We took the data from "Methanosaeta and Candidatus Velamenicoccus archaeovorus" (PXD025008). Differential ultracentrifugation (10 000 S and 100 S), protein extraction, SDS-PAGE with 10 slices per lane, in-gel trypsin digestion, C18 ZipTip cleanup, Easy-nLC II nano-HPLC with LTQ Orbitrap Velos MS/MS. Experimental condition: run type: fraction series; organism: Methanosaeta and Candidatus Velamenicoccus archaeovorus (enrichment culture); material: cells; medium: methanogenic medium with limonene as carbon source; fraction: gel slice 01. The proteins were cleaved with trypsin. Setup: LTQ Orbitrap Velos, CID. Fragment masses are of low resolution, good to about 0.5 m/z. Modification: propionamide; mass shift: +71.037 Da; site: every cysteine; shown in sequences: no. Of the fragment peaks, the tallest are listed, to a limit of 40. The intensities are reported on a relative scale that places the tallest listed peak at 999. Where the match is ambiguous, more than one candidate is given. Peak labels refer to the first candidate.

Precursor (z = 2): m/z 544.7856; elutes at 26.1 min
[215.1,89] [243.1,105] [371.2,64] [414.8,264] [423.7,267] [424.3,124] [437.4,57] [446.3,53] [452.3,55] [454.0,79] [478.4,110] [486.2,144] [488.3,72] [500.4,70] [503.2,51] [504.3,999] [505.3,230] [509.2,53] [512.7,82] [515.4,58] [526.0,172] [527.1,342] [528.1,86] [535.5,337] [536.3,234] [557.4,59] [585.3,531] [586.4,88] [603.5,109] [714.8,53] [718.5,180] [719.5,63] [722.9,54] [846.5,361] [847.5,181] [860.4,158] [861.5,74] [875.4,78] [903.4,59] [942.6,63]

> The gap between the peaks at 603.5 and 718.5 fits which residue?
The peaks are 115.0 apart, matching aspartate (D) with residue mass 115.0.

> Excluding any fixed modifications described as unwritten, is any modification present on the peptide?
Yes, it carries oxidation on M8.

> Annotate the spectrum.
504.3: y4
603.5: y5 +V
718.5: y6 +D
846.5: y7 +Q
423.7: y7++
488.3: y8++ +E
243.1: b2 +LE
371.2: b3 +Q
486.2: b4 +D
585.3: b5 +V
942.6: b8 +PLM[+15.9949]
414.8: y7-H2O++
215.1: a2
535.5: p-H2O++
505.3: y4 iso1
719.5: y6 iso1
847.5: y7 iso1

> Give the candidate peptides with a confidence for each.
LEQDVPLM[+15.9949]K
Confidence: high

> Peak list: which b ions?
b2, b3, b4, b5 and b8.

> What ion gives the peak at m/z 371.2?
Ion: b3. m/z: 371.2. Corresponds to the first 3 residues (LEQ), charge 1+.